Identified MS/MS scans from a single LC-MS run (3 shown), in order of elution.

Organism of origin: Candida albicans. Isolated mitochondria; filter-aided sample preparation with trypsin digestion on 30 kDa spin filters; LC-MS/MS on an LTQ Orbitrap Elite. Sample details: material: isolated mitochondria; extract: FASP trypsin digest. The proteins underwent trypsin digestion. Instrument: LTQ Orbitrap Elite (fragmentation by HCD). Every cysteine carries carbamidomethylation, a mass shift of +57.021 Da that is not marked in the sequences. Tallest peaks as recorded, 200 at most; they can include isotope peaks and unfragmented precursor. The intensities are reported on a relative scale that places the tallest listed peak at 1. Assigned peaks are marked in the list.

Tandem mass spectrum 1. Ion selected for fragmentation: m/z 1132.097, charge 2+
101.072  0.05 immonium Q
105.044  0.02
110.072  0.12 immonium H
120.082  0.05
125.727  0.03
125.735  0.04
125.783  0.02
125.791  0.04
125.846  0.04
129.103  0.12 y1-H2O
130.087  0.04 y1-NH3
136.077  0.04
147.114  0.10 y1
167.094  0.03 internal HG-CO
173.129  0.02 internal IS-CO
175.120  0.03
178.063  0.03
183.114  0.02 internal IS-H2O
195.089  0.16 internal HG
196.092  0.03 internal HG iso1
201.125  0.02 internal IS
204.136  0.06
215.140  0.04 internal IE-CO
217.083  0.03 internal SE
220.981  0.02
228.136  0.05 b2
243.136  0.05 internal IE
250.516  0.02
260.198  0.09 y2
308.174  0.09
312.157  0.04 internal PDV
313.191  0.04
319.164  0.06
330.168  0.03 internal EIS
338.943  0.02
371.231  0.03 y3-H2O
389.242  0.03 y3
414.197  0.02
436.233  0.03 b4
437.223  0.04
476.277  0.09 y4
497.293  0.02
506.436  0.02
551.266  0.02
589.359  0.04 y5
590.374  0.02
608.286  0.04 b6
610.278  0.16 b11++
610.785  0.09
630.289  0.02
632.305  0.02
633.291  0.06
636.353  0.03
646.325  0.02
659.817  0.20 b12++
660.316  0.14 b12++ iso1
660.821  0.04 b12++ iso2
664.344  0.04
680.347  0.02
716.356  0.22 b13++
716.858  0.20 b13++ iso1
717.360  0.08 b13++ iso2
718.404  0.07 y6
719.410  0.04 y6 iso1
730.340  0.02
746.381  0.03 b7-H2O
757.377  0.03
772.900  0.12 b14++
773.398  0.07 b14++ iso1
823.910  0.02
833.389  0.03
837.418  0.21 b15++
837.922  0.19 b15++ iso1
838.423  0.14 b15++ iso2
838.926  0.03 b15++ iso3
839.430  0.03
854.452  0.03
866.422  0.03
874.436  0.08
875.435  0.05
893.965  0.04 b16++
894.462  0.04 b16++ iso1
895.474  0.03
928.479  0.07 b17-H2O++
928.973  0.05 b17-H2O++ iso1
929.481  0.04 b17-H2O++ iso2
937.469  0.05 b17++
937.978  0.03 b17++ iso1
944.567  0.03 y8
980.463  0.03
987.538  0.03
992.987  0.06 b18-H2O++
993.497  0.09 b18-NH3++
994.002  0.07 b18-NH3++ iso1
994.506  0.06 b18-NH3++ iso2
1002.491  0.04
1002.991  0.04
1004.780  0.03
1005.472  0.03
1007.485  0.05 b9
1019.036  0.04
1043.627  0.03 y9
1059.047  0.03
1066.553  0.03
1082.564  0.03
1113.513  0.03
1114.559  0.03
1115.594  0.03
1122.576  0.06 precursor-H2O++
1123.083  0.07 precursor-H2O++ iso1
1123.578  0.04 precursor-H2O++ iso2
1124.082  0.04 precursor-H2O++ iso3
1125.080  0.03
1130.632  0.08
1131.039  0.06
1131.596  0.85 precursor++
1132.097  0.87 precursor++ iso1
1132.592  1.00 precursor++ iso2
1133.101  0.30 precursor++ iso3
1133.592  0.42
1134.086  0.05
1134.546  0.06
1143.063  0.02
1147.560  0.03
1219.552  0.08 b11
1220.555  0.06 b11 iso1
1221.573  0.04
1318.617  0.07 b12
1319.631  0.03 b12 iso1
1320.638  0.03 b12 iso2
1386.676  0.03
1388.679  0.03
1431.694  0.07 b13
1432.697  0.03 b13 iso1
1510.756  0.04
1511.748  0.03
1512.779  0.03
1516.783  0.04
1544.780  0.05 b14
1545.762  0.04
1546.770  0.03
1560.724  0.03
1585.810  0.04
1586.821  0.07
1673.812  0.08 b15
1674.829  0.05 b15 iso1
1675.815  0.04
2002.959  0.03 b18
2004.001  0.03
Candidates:
1) VQAHGDRENPDVLIEISEIK selected as M+1, probability 99%

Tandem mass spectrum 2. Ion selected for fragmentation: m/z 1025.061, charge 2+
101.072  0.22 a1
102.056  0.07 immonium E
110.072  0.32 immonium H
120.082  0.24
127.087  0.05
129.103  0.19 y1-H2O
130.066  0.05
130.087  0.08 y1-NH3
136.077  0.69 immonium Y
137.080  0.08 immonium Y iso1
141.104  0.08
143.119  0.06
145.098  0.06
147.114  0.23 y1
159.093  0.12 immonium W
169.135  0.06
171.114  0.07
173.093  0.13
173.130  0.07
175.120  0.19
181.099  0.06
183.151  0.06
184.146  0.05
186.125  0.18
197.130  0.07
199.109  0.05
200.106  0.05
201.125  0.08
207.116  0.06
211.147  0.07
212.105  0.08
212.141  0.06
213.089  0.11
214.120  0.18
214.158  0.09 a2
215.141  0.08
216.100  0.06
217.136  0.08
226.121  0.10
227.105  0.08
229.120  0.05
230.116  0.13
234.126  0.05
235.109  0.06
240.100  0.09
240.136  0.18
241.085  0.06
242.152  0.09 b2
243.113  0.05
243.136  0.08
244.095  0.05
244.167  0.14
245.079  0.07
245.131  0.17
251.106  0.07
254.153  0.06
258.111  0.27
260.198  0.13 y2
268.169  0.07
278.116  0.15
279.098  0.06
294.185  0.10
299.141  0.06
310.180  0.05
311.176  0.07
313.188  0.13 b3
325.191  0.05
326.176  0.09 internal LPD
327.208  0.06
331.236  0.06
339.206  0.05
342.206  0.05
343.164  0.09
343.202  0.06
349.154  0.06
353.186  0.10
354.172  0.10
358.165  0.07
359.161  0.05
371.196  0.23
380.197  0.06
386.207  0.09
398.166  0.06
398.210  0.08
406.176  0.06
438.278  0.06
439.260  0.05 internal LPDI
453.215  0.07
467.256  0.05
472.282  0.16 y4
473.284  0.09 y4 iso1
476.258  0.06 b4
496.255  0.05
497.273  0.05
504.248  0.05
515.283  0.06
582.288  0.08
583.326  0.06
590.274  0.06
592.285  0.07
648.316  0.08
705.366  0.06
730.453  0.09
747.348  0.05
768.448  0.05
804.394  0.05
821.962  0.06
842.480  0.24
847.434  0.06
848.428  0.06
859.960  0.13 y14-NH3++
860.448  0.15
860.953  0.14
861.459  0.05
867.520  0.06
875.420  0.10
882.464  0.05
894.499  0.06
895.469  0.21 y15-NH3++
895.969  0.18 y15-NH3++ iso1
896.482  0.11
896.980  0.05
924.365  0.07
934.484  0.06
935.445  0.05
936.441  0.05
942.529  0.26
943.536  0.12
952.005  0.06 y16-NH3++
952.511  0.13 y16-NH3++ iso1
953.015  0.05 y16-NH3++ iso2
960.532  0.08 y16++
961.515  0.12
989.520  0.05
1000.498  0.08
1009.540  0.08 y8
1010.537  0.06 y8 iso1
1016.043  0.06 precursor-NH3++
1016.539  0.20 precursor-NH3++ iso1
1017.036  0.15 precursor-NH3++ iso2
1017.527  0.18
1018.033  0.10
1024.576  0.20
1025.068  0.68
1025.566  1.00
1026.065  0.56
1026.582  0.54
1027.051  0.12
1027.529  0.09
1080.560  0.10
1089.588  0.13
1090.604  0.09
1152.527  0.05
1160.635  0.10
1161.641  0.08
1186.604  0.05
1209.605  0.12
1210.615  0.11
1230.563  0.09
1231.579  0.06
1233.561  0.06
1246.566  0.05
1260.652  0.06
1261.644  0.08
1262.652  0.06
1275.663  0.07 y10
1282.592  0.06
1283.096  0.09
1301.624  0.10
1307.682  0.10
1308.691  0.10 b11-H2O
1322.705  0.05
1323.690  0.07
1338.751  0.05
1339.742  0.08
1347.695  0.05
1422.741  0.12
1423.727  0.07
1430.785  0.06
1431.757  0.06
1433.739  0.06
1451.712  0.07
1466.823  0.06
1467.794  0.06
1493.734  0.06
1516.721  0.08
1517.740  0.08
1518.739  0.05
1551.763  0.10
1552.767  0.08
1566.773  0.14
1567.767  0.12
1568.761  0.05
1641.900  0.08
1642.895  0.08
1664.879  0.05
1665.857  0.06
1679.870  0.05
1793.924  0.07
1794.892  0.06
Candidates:
1) QLAYLIAHEWTHLPDIK selected as M+1, probability 98%

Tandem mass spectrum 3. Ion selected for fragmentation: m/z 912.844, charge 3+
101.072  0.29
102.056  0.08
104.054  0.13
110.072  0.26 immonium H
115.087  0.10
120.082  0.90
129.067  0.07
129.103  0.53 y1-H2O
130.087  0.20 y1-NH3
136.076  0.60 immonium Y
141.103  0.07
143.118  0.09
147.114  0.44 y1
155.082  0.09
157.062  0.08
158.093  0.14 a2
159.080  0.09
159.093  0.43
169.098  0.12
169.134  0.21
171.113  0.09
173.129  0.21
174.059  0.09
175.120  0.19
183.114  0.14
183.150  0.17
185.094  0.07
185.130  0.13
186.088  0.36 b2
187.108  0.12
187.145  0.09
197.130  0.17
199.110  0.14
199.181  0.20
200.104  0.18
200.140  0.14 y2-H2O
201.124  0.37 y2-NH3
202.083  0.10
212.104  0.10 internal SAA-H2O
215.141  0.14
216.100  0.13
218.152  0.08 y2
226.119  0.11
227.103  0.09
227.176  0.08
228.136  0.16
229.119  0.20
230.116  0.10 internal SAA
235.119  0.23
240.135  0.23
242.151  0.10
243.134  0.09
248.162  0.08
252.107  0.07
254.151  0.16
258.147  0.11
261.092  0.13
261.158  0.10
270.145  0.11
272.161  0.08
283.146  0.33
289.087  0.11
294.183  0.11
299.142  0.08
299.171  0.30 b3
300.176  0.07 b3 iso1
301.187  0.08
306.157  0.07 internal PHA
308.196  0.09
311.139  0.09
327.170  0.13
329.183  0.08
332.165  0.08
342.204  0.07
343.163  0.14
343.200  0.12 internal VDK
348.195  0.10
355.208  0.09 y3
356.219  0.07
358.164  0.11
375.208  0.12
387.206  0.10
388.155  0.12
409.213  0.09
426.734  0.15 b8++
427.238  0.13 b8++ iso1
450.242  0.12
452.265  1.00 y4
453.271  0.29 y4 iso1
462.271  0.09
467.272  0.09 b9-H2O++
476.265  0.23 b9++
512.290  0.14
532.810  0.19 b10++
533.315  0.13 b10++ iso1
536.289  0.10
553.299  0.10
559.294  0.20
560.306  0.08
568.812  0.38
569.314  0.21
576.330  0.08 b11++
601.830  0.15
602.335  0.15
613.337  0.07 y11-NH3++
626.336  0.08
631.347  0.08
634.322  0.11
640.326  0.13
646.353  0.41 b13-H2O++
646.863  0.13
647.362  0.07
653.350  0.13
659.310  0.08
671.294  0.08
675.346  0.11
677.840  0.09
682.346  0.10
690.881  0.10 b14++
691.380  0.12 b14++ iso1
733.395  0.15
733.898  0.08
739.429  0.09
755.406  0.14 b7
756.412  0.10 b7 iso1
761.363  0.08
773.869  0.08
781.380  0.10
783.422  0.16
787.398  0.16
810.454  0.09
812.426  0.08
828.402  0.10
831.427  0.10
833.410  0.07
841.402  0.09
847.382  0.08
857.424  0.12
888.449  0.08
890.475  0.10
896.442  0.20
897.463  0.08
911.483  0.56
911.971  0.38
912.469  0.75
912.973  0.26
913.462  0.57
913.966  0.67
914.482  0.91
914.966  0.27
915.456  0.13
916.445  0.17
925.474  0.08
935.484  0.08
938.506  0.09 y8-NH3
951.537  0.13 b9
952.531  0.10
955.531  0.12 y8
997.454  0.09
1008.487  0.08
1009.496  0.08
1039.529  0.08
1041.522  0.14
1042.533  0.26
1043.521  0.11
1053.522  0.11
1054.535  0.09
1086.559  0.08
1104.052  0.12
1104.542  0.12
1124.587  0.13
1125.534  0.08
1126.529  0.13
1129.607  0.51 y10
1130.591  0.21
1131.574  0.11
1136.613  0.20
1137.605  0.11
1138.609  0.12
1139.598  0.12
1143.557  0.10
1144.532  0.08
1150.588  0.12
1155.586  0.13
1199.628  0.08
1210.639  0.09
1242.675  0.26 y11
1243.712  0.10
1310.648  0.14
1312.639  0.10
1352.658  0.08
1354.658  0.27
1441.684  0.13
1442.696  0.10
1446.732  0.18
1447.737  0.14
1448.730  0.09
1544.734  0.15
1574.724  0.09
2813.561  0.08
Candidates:
1) NAIVDKNPVISSAALISSYNLLPHAK selected as M+1, probability 90%